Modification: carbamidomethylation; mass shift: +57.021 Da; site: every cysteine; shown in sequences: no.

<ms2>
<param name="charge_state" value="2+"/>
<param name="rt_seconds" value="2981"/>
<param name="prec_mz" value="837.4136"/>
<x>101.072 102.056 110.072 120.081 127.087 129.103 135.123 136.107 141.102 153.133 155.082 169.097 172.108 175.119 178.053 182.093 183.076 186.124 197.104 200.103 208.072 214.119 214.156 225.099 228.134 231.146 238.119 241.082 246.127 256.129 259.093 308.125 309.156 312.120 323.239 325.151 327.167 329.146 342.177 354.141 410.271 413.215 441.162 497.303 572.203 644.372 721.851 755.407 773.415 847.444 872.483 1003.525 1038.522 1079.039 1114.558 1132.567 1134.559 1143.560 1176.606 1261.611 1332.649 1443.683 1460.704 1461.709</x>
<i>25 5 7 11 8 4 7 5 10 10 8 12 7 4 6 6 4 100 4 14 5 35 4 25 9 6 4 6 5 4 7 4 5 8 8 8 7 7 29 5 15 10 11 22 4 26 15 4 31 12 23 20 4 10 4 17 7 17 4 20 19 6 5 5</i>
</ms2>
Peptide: NVQAEEMVEFSSGLK(+6)
Reliability: very high, 99%
Mods: a heavy SILAC label on K15; Error: +3.2 ppm; Share of listed intensity explained: 70%; Backbone bonds with an ion: 12 of 14; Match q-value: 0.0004; Protein: ATP synthase F(1) complex subunit alpha, mitochondrial (Atp5f1a, Q03265); Position in protein: 89-103; Stretches of unproven order: N1-V2, G13-L14
Assignments: 101.072 [Imm-Q], 102.056 [Imm-E], 120.081 [Imm-F], 135.123 [y1-18], 136.107 [y1-17], 153.133 [y1], 172.108 [internal QA-28], 186.124 [a2], 200.103 [internal QA], 214.119 [b2], 228.134 [internal VQ], 241.082 [internal EE-18], 259.093 [internal EE], 323.239 [y3], 325.151 [b3-17], 329.146 [internal QAE], 342.177 [b3], 410.271 [y4], 413.215 [b4], 497.303 [y5], 644.372 [y6], 721.851 [y13-18^2], 755.407 [y7-18], 773.415 [y7], 872.483 [y8], 1003.525 [y9], 1114.558 [y10-18], 1132.567 [y10], 1261.611 [y11], 1332.649 [y12], 1443.683 [y13-17], 1460.704 [y13], 1461.709 [y13 isotope]

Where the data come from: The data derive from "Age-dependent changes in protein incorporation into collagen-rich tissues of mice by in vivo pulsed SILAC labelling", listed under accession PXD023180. The material is from Mus musculus. Recorded for this sample: treatment: pulsed SILAC heavy lysine diet. Proteins were digested with trypsin. Precursors were fragmented using HCD.